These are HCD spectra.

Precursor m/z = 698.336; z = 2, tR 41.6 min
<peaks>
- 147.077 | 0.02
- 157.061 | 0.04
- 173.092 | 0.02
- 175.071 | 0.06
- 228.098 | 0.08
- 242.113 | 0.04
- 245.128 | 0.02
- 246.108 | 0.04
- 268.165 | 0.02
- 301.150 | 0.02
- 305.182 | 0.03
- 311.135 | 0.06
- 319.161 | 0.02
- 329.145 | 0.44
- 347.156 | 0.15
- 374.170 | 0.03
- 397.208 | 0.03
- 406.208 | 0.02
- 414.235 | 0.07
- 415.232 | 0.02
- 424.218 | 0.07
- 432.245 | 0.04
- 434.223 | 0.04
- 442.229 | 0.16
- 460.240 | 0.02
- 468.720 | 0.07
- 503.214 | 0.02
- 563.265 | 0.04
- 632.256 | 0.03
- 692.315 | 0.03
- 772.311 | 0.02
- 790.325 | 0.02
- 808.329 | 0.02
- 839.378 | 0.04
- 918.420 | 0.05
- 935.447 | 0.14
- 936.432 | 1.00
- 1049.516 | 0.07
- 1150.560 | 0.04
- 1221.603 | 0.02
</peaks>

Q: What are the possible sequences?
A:
  SSATIPFQ[+0.9840]EEGTK (confidence 99%)

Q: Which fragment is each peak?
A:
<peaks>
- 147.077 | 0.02 [a2]
- 157.061 | 0.04 [b2-H2O]
- 173.092 | 0.02 [internal-AT]
- 175.071 | 0.06 [b2]
- 228.098 | 0.08 [b3-H2O]
- 242.113 | 0.04 [unassigned]
- 245.128 | 0.02 [internal-PF]
- 246.108 | 0.04 [b3]
- 268.165 | 0.02 [unassigned]
- 301.150 | 0.02 [unassigned]
- 305.182 | 0.03 [y3]
- 311.135 | 0.06 [unassigned]
- 319.161 | 0.02 [a4]
- 329.145 | 0.44 [b4-H2O]
- 347.156 | 0.15 [b4]
- 374.170 | 0.03 [internal-PFQ[+0.9840]]
- 397.208 | 0.03 [unassigned]
- 406.208 | 0.02 [unassigned]
- 414.235 | 0.07 [unassigned]
- 415.232 | 0.02 [unassigned]
- 424.218 | 0.07 [unassigned]
- 432.245 | 0.04 [a5]
- 434.223 | 0.04 [y4]
- 442.229 | 0.16 [b5-H2O]
- 460.240 | 0.02 [b5]
- 468.720 | 0.07 [y8++]
- 503.214 | 0.02 [internal-PFQ[+0.9840]E]
- 563.265 | 0.04 [y5]
- 632.256 | 0.03 [internal-PFQ[+0.9840]EE]
- 692.315 | 0.03 [y6]
- 772.311 | 0.02 [unassigned]
- 790.325 | 0.02 [unassigned]
- 808.329 | 0.02 [unassigned]
- 839.378 | 0.04 [y7]
- 918.420 | 0.05 [y8-H2O]
- 935.447 | 0.14 [unassigned]
- 936.432 | 1.00 [y8]
- 1049.516 | 0.07 [y9]
- 1150.560 | 0.04 [y10]
- 1221.603 | 0.02 [y11]
</peaks>